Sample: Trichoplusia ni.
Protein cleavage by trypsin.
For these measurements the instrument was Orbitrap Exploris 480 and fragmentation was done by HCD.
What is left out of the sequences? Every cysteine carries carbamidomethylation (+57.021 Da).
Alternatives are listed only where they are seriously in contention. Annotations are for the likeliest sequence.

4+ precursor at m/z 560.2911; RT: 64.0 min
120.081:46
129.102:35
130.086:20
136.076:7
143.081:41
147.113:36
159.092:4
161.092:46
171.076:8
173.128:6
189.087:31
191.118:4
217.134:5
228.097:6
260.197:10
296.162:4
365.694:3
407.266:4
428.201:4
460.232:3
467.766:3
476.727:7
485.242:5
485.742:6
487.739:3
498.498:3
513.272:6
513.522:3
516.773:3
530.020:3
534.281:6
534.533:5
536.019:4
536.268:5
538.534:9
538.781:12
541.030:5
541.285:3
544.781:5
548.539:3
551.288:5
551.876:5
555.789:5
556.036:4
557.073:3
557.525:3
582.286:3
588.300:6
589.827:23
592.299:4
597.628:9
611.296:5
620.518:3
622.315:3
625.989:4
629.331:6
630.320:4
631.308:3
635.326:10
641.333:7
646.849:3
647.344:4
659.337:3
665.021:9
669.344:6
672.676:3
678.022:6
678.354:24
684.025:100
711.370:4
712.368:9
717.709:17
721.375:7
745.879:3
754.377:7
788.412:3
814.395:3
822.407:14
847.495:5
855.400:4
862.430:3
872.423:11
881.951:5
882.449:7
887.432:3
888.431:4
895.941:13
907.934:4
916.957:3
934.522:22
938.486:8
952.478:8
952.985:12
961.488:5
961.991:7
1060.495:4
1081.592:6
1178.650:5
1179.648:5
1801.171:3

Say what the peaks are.
147.113 is y1 +K, 260.197 is y2 +L, 407.266 is y3 +F, 847.495 is y6 +FRH, 934.522 is y7 +S, 467.766 is y7 2+, 1081.592 is y8 +F, 1178.650 is y9 +P, 589.827 is y9 2+, 646.849 is y10 2+ +N, 711.370 is y11 2+ +E, 641.333 is y15 3+, 665.021 is y16 3+ +A, 684.025 is y17 3+ +G, 513.272 is y17 4+, 717.709 is y18 3+ +T, 538.534 is y18 4+, 189.087 is b2 +ST, 1060.495 is b10, 611.296 is b16 3+, 129.102 is y1-H2O, 130.086 is y1-NH3, 952.985 is y15-NH3 2+, 171.076 is b2-H2O, 228.097 is b3-H2O, 907.934 is b16-NH3 2+, 161.092 is a2, 555.789 is precursor-H2O 4+, 556.036 is precursor-NH3 4+, 588.300 is internal-FRHF, 635.326 is internal-PFSFR, 120.081 is immonium F, 513.522 is y17 4+ M+1, 538.781 is y18 4+ M+1, 1179.648 is y9 M+1

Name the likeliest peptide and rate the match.
STGATRKDENPFSFRHFLK 0.99